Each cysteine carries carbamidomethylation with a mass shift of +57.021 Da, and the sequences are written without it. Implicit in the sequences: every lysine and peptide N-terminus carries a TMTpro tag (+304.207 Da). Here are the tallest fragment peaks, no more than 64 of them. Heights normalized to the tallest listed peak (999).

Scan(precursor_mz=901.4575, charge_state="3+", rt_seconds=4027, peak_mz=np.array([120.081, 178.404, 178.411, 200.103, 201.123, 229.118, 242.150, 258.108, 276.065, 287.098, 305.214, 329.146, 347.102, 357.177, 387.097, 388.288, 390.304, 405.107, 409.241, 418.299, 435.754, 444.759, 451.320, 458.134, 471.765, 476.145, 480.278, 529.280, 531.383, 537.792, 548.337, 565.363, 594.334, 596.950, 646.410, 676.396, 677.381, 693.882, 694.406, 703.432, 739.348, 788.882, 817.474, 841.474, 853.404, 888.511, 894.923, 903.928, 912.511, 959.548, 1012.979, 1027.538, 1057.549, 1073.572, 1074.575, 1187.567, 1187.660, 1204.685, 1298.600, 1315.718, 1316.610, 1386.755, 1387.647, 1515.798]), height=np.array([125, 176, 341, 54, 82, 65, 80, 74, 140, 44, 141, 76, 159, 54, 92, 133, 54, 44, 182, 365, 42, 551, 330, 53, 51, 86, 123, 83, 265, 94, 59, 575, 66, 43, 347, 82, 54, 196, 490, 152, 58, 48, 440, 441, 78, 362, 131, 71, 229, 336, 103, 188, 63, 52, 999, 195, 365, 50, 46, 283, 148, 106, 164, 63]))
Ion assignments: F immonium 120.081, internal-QA 200.103, internal-LD-CO 201.123, internal-LD 229.118, internal-LQ 242.150, internal-AAD 258.108, internal-CD 276.065, internal-DGN 287.098, intact tag 305.214, internal-QAE 329.146, internal-CDA 347.102, internal-DLQ 357.177, internal-ECD-H2O 387.097, a1 390.304, internal-ECD 405.107, b1 418.299, y1 451.320, internal-AECD 476.145, b2 531.383, y2-NH3 548.337, y2 565.363, b3 646.410, y3-H2O 676.396, y3-NH3 677.381, y3 694.406, b4 703.432, b5 817.474, y4 841.474, b6 888.511, y5 912.511, b7 959.548, y6 1027.538, b8-NH3 1057.549, b8 1074.575, y7 1187.567, b9 1187.660, y8-H2O 1298.600, b10 1315.718, y8 1316.610, b11 1386.755, y9 1387.647, b12 1515.798
Proposed sequence: ILDGNAADLQAECDAFENK, very strong, 99%
Mods: only the fixed ones; Formula: C103[13C]14H186N26[15N]4O40S; Explained intensity: 76%; Cleavages seen: 18 of 18; Source protein: Glucosamine-6-phosphate deaminase 2 (GNPDA2, Q8TDQ7); Precursor neutral mass: 2701.351 Da; Cleavage: one end was not made by the enzyme; Order not fixed by the main ion series: none

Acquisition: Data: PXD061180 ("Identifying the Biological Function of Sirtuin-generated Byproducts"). Organism(s): Homo sapiens. Sample details: strain: HCT116; material: cell lysate; extract: soluble fraction after 48-58 °C heat gradient; multiplexed treatments: water control, O-acetyl-ADP-ribose, ADP-ribose, nicotinamide, NAD, AMP (1 mM each). Proteins were digested with trypsin. Measured on Orbitrap Fusion Lumos (HCD).